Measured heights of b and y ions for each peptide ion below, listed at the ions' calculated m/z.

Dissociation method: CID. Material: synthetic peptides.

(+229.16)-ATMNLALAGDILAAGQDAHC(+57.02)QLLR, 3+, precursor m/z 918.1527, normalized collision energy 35
288.2030(0.02) (y2)
301.2073(0.04) (b1)
401.2871(0.04) (y3)
402.2550(0.05) (b2)
413.7213(0.06) (y6^2)
449.2398(0.05) (y7^2)
506.7533(0.06) (y8^2)
529.3456(0.13) (y4)
533.2955(0.05) (b3)
570.7826(0.04) (y9^2)
599.2933(0.19) (y10^2)
634.8118(0.30) (y11^2)
647.3384(0.33) (b4)
670.3304(0.30) (y12^2)
689.3763(0.52) (y5)
726.8724(0.28) (y13^2)
760.4225(0.30) (b5)
783.4145(0.26) (y14^2)
826.4352(0.36) (y6)
831.4596(1.00) (b6)
840.9279(0.08) (y15^2)
869.4387(0.18) (y16^2)
897.4724(0.48) (y7)
904.9572(0.07) (y17^2)
944.5436(0.47) (b7)
961.4993(0.03) (y18^2)
997.0178(0.08) (y19^2)
1012.4993(0.32) (y8)
1015.5807(0.26) (b8)
1032.5409(0.35) (b19^2)
1053.5598(0.04) (y20^2)
1072.6022(0.08) (b9)
1110.5813(0.03) (y21^2)
1112.5563(0.15) (b20^2)
1140.5579(0.18) (y9)
1176.1016(0.10) (y22^2)
1187.6292(0.61) (b10)
1197.5793(0.91) (y10)
1226.6254(0.07) (y23^2)
1233.1276(0.23) (b22^2)
1268.6165(0.62) (y11)
1289.6696(0.46) (b23^2)
1300.7133(0.29) (b11)
1339.6536(0.55) (y12)
1413.7974(0.19) (b12)
1452.7375(0.28) (y13)
1484.8345(0.15) (b13)
1555.8716(0.10) (b14)
1565.8217(0.02) (y14)
1612.8929(0.04) (b15)
1680.8486(0.04) (y15)
1737.8701(0.05) (y16)
1808.9072(0.03) (y17)
1855.9785(0.02) (b17)
1927.0156(0.02) (b18)

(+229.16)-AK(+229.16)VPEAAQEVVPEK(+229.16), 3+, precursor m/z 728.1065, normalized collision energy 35
301.2073(0.03) (b1)
376.2757(0.10) (y1)
379.2704(0.03) (b3^2)
492.3181(0.10) (b5^2)
505.3183(0.03) (y2)
527.8367(0.08) (b6^2)
563.3552(0.11) (b7^2)
602.3711(0.88) (y3)
627.3845(0.28) (b8^2)
658.4652(0.02) (b2)
691.9058(0.57) (b9^2)
701.4395(0.22) (y4)
741.4401(0.55) (b10^2)
757.5336(0.05) (b3)
790.9742(1.00) (b11^2)
800.5079(0.10) (y5)
904.0219(0.02) (b13^2)
929.5505(0.05) (y6)
941.5562(0.01) (y13^2)
983.6290(0.01) (b5)
1054.6661(0.02) (b6)
1057.6091(0.02) (y7)
1125.7032(0.03) (b7)
1199.6833(0.01) (y9)
1580.9412(0.01) (b11)

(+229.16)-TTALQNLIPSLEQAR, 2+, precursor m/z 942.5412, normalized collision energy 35
331.2179(0.03) (b1)
374.2146(0.04) (y3)
432.2656(0.06) (b2)
503.2572(0.14) (y4)
513.8007(0.01) (y9^2)
616.3867(0.15) (b4)
703.3734(0.03) (y6)
744.4453(0.17) (b5)
800.4261(1.00) (y7)
858.4882(0.20) (b6)
913.5101(0.21) (y8)
971.5723(0.37) (b7)
1026.5942(0.09) (y9)
1084.6564(0.68) (b8)
1140.6372(0.18) (y10)
1268.7412(0.17) (b10)
1381.7798(0.12) (y12)
1452.8169(0.07) (y13)
1510.8678(0.04) (b12)
1553.8646(0.09) (y14)
1709.9635(0.04) (b14)

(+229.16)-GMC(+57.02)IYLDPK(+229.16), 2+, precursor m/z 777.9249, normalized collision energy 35
376.2757(0.05) (y1)
473.3285(0.79) (y2)
578.2628(0.02) (b3)
588.3555(0.01) (y3)
691.3469(0.03) (b4)
854.4102(0.03) (b5)
864.5028(0.01) (y5)
967.4943(0.03) (b6)
1082.5212(1.00) (b7)

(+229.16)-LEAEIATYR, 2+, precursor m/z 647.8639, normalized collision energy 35
338.1823(0.07) (y2)
343.2543(0.29) (b1)
376.7005(0.03) (y6^2)
439.2299(0.06) (y3)
472.2969(0.56) (b2)
476.7404(0.01) (y8^2)
510.2671(0.11) (y4)
543.3340(0.27) (b3)
623.3511(0.72) (y5)
672.3766(1.00) (b4)
752.3937(0.13) (y6)
785.4606(0.49) (b5)
823.4308(0.57) (y7)
856.4977(0.53) (b6)
952.4734(0.51) (y8)
957.5454(0.33) (b7)
1120.6088(0.11) (b8)

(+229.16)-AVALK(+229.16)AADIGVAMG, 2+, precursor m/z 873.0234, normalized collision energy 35
301.2073(0.06) (b1)
377.1853(0.01) (y4)
400.2757(0.12) (b2)
434.2068(0.01) (y5)
471.3128(0.11) (b3)
542.3682(0.13) (b7^2)
547.2908(0.04) (y6)
584.3969(0.07) (b4)
599.8817(0.86) (b8^2)
637.8706(0.02) (y11^2)
656.4236(0.28) (b9^2)
662.3178(0.02) (y7)
673.3892(0.03) (y12^2)
684.9344(0.48) (b10^2)
722.9234(0.08) (y13^2)
733.3549(0.07) (y8)
734.4686(0.89) (b11^2)
769.9872(1.00) (b12^2)
804.3920(0.04) (y9)
835.5074(0.94) (b13^2)
941.6548(0.06) (b5)
1012.6919(0.04) (b6)
1083.7290(0.05) (b7)
1161.6499(0.03) (y10)
1198.7560(0.08) (b8)
1274.7340(0.03) (y11)
1311.8401(0.04) (b9)
1345.7711(0.05) (y12)
1368.8615(0.02) (b10)
1444.8395(0.02) (y13)

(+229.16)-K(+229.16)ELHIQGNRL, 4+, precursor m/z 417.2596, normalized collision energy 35
288.2030(0.01) (y2)
294.1666(0.04) (y5^2)
322.8761(0.14) (b4^3)
350.7086(0.18) (y6^2)
358.7390(0.40) (b2^2)
360.5708(0.05) (b5^3)
402.2459(0.12) (y3)
403.2570(0.21) (b6^3)
459.2674(0.29) (y4)
460.2784(0.07) (b8^3)
475.7802(0.18) (y8^2)
483.8105(1.00) (b4^2)
540.3015(0.14) (y9^2)
587.3260(0.27) (y5)
700.4100(0.05) (y6)

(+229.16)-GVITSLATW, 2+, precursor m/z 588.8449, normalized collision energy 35
205.0972(0.36) (y1)
306.1448(0.60) (y2)
377.1819(0.13) (y3)
490.2660(0.04) (y4)
499.3441(0.09) (b3)
577.2980(0.02) (y5)
600.3918(0.04) (b4)
678.3457(0.04) (y6)
687.4238(0.09) (b5)
800.5079(0.31) (b6)
871.5450(0.98) (b7)
972.5927(1.00) (b8)

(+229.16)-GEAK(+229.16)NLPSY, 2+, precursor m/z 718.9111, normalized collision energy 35
269.1132(0.03) (y2)
287.1917(0.02) (b1)
366.1660(0.14) (y3)
416.2343(0.11) (b2)
422.7683(0.05) (b4^2)
479.2500(0.53) (y4)
487.2714(0.03) (b3)
536.3318(1.00) (b6^2)
584.8582(0.14) (b7^2)
628.3741(0.40) (b8^2)
844.5293(0.04) (b4)
950.5508(0.05) (y6)
958.5722(0.12) (b5)
1021.5880(0.10) (y7)
1071.6562(0.30) (b6)
1150.6306(0.02) (y8)

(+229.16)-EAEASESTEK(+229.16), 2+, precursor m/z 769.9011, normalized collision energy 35
359.2128(0.33) (b1)
376.2757(0.73) (y1)
430.2499(0.40) (b2)
455.2400(0.02) (y6^2)
490.7585(0.07) (y7^2)
505.3183(0.42) (y2)
559.2925(0.78) (b3)
606.3660(0.26) (y3)
630.3297(0.43) (b4)
693.3980(0.92) (y4)
717.3616(0.43) (b5)
822.4406(0.27) (y5)
846.4042(0.56) (b6)
909.4727(0.49) (y6)
933.4363(0.14) (b7)
980.5098(1.00) (y7)
1034.4840(0.16) (b8)
1109.5524(0.48) (y8)
1163.5265(0.30) (b9)
1180.5895(0.53) (y9)